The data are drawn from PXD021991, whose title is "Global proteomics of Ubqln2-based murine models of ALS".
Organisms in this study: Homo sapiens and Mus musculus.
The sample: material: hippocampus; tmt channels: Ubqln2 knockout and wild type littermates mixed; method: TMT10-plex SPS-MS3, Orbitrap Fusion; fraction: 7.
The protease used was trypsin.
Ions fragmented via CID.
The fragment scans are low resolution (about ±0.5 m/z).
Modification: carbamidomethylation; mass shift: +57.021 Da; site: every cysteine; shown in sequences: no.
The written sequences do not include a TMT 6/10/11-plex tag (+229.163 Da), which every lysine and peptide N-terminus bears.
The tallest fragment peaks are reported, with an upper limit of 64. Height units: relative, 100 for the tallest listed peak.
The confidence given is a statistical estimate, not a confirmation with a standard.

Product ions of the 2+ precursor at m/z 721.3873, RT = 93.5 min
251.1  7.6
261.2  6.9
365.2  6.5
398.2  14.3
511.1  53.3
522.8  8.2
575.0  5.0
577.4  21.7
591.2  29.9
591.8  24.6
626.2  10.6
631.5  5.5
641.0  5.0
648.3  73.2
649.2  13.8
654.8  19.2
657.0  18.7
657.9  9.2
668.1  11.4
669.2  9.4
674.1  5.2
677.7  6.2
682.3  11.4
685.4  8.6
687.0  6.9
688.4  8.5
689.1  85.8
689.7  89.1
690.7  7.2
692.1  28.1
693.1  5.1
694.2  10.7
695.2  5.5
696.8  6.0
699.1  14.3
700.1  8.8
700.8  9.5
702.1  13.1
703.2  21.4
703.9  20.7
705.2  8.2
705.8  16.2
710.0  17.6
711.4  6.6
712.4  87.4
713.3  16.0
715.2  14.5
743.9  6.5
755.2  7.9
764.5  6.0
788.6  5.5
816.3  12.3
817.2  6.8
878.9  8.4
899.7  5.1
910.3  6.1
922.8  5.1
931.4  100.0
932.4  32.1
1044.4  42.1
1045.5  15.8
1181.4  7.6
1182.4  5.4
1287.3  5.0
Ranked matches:
* TCVILDLHNQ (confidence 0.95)
Chemical formula: C59[13C]4H105N16[15N]O19S
Calculated mass: 1440.7598 Da
Precursor error: +0.2 ppm
Bond coverage: 6 of 9
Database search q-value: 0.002
Residues the ladder does not order: T1-I4
Marked peaks: b(6) = 931.4 | precursor-H2O++ = 712.4 | b(9)++ = 648.3 | y(4) = 511.1 | b(7) = 1044.4 | b(6) 13C = 932.4 | b(8)++ = 591.2 | b(4) = 703.2 | b(7) 13C = 1045.5 | y(3) = 398.2 | b(5) = 816.3 | y(5) = 626.2 | b(4)-H2O = 685.4 | b(8) = 1181.4 | y(2) = 261.2 | b(5) 13C = 817.2 | b(8) 13C = 1182.4